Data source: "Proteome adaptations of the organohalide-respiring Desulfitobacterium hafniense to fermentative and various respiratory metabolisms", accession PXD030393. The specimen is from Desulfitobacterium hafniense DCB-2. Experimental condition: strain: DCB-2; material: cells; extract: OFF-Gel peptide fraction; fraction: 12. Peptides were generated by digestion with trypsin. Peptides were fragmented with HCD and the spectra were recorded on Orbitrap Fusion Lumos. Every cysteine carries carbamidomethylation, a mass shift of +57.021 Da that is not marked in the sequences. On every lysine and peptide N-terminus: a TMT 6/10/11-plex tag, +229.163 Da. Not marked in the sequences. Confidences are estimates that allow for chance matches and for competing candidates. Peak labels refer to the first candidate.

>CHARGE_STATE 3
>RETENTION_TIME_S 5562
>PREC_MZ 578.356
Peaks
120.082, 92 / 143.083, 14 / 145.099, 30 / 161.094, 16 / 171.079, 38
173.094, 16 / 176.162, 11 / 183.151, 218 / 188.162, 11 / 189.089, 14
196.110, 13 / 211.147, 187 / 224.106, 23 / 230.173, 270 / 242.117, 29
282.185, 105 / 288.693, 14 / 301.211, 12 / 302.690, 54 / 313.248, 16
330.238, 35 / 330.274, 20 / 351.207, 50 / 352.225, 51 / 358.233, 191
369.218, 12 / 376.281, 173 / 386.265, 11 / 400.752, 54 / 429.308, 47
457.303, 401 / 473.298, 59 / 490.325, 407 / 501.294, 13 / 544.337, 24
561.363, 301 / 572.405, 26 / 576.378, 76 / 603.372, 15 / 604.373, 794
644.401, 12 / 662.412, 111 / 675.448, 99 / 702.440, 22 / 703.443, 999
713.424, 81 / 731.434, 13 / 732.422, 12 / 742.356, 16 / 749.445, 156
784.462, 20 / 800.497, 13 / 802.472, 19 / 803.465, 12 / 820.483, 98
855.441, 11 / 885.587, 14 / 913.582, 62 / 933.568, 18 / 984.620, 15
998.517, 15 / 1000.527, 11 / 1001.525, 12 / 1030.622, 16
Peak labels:
376.281  y(1)
490.325  y(2)
561.363  y(3)
662.412  y(4)
749.445  y(5)
820.483  y(6)
933.568  y(7)
1030.622  y(8)
358.233  b(1)
457.303  b(2)
604.373  b(3)
703.443  b(4)
800.497  b(5)
913.582  b(6)
984.620  b(7)
473.298  y(2)-NH3
544.337  y(3)-NH3
644.401  y(4)-H2O
731.434  y(5)-H2O
732.422  y(5)-NH3
802.472  y(6)-H2O
330.238  a(1)
429.308  a(2)
576.378  a(3)
675.448  a(4)
885.587  a(6)
145.099  internal-TA-CO
161.094  internal-ST-CO
171.079  internal-ST-H2O
173.094  internal-TA
183.151  internal-PL-CO
189.089  internal-ST
211.147  internal-PL
282.185  internal-PLA
369.218  internal-PLAS
120.082  Imm-F
230.173  cleaved tag
Interpretation: QVFVPLASTANK
Probability correct: 99%
Elemental formula: C74[13C]8H135N17[15N]2O21
Share of listed intensity explained: 89%
Backbone bonds with an ion: 11 of 11
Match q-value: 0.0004
Protein's organism: Desulfitobacterium hafniense
Precursor neutral mass: 1732.046 Da